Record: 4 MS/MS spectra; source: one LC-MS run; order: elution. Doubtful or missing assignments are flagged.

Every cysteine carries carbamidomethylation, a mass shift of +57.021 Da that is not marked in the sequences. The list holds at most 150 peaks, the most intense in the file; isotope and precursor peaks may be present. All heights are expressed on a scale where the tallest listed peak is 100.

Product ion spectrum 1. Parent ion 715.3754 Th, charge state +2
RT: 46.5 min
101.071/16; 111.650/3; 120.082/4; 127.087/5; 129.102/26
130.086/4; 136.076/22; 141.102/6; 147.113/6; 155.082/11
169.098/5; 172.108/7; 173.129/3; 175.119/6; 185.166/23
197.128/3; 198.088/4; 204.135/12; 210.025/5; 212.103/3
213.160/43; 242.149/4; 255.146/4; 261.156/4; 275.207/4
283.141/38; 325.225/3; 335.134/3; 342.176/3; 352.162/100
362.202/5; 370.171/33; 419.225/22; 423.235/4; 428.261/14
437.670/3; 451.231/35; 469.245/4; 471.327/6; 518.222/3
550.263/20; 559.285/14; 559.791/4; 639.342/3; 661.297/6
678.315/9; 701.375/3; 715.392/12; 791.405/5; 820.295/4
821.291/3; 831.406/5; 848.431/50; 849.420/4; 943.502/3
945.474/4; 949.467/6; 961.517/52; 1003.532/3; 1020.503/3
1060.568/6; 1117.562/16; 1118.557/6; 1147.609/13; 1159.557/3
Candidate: [Delta:H(2)C(2)]-AGQSVIGLQMGTNK (prob. 90%)
Intensity explained: 73%
Bonds covered: 12 of 13
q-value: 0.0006
Residues whose order the peaks leave open: A1-G2
Ions assigned:
352.162: b4-H2O
961.517: y9
848.431: y8
213.160: int. VI
283.141: b3
451.231: b5-H2O
370.171: b4
129.102: y1-H2O
185.166: int. VI-CO
419.225: y4
550.263: y5
101.071: immonium Q
1147.609: y11
155.082: b2
678.315: y6
1060.568: y10
147.113: y1
661.297: y6-NH3
791.405: y7
127.087: a2
831.406: y8-NH3
362.202: y3
261.156: y2
242.149: int. LQ
469.245: b5
130.086: y1-NH3
255.146: a3
639.342: b7
943.502: y9-H2O
342.176: a4

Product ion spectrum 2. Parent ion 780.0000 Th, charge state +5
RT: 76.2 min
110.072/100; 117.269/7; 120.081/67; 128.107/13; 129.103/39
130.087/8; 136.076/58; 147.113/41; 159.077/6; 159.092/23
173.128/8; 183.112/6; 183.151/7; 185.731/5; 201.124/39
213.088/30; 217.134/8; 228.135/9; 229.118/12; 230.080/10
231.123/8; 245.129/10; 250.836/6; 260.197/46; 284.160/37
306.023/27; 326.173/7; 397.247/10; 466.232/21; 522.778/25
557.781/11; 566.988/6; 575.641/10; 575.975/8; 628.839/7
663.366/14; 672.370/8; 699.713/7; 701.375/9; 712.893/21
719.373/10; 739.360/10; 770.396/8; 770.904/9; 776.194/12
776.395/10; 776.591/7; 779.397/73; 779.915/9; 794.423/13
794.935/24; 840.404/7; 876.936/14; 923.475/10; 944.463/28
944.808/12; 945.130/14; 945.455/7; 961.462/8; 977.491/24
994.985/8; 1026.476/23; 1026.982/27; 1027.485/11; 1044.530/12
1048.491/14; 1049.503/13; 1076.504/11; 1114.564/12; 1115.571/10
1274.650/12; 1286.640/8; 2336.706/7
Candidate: EVKDKHPDLPLAVYHVSGEFAM[Oxidation]LWHGAQAGAFDLK selected as M+3 (prob. 50%); else EVKDKHPDLPLAVYHVSGEFAMLW[Oxidation]HGAQAGAFDLK selected as M+3 (prob. 5%)
Same sequence; the site is what is uncertain.
Ions assigned under the best match:
110.072: immonium H
779.397: prec^5
120.081: immonium F
136.076: immonium Y
260.197: y2
147.113: y1
201.124: a2
129.103: y1-H2O
213.088: int. PD
944.463: y26^3
1026.982: y19^2 13C
522.778: b9-H2O^2
794.935: b14-NH3^2
977.491: y10
1026.476: y19^2
159.092: immonium W
466.232: b8-H2O^2
712.893: b13-H2O^2
663.366: b12-H2O^2
794.423: b14-H2O^2
229.118: b2
1114.564: y11
1044.530: b9-H2O
1027.485: y19^2 13C2
557.781: y11^2
719.373: b6-H2O
1115.571: y11 13C
130.087: y1-NH3
672.370: b12^2
326.173: int. PDL

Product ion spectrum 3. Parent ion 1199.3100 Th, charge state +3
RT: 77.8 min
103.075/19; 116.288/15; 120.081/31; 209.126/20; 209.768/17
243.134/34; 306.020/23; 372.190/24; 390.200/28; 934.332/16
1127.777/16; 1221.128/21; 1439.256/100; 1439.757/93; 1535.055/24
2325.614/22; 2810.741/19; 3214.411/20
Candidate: EIFLSQPILLELEAPLKICGDIHGQYTDLLR selected as M+1 (prob. 50%); else EIFLSQ[Deamidated]PILLELEAPLKICGDIHGQYTDLLR (prob. 5%)
Either deamidation, or the instrument picked a heavier isotope.
Ions assigned under the best match:
1439.256: y25^2
1439.757: y25^2 13C
243.134: b2
120.081: immonium F
390.200: b3
372.190: b3-H2O
1221.128: y21^2

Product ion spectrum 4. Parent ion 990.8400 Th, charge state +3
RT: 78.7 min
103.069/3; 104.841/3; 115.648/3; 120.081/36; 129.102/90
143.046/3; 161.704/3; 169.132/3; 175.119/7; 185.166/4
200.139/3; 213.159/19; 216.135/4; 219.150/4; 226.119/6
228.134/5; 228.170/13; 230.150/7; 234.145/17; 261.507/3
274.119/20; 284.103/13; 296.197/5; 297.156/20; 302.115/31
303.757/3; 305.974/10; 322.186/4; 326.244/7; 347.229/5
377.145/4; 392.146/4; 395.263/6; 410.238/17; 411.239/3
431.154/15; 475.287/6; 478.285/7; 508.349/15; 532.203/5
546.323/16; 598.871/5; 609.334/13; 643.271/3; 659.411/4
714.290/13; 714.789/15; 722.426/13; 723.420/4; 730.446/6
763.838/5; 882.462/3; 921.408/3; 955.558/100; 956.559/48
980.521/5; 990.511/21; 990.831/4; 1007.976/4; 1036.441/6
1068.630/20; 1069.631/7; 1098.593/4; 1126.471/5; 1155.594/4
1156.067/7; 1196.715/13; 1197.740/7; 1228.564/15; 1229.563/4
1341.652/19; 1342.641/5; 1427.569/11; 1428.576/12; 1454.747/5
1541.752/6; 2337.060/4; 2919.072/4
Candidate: DWETKNFDFEDVFVKIPQAIAQLSK selected as M+2 (prob. 98%)
Elemental formula: C138H206N32O41
Intensity explained: 69%
Bonds covered: 15 of 24
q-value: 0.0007
Residues whose order the peaks leave open: D1-W2, K5-F7, F9-D11, V12-V14, P17-Q18, S24-K25
Ions assigned:
955.558: y9
129.102: y1-H2O
956.559: y9 13C
120.081: immonium F
302.115: b2
274.119: a2
297.156: int. PQA
1068.630: y10
410.238: int. IPQA
234.145: y2
546.323: y5
714.789: b11^2 13C
431.154: b3
228.170: int. VK
284.103: b2-H2O
609.334: int. PQAIAQ
714.290: b11^2
1428.576: b11 13C
1427.569: b11
478.285: y9^2
1069.631: y10 13C
230.150: int. TK
226.119: int. PQ
475.287: y4
730.446: y7
1036.441: b8
532.203: b4
347.229: y3
598.871: y11^2
659.411: y6
392.146: int. DFE
216.135: y2-H2O
377.145: int. NFD
643.271: b5-NH3
411.239: int. IPQA 13C
921.408: b7

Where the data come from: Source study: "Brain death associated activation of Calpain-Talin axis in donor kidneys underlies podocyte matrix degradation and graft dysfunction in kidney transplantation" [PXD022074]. Taxonomy: Homo sapiens. Biopsies homogenised in RIPA with inhibitors; pools of five per outcome separated by SDS-PAGE, lanes cut into horizontal slices, in-gel reduction, alkylation and trypsin digestion; nano-UHPLC-MS/MS on Q Exactive HF, label-free. Proteins were cut into peptides with trypsin. The peptides were measured on Q Exactive HF.